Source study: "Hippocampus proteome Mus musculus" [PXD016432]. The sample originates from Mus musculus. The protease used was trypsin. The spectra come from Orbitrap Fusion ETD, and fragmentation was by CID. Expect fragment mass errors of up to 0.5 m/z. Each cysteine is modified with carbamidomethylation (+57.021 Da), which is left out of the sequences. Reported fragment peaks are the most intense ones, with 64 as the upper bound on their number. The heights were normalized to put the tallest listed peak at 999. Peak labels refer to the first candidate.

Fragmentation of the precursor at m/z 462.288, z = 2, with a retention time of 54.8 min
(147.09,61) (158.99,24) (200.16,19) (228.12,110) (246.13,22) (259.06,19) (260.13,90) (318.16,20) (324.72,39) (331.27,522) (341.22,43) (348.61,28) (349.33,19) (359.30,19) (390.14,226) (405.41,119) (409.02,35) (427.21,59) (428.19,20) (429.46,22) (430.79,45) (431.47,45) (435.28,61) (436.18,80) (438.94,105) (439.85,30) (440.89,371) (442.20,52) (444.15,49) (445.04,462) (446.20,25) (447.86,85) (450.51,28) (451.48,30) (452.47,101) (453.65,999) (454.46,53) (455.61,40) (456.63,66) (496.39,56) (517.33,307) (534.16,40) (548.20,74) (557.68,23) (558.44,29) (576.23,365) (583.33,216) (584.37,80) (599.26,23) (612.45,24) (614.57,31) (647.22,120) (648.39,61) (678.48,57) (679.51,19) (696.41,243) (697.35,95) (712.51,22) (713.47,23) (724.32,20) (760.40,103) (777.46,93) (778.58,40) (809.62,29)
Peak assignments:
mz,ion
147.09,y1 +K
246.13,y2 +V
359.30,y3 +L
496.39,y4 +H
583.33,y5 +S
696.41,y6 +L
809.62,y7 +I
405.41,y7^2
228.12,b2 +[Carbamyl]-AI
428.19,b4 +LS
777.46,b7 +HLV
200.16,a2
453.65,parent-H2O^2
584.37,y5+i
697.35,y6+i
778.58,b7+i
Proposed sequence: [Carbamyl]-AILSHLVK (prob. 0.75); else something else (prob. 0.25)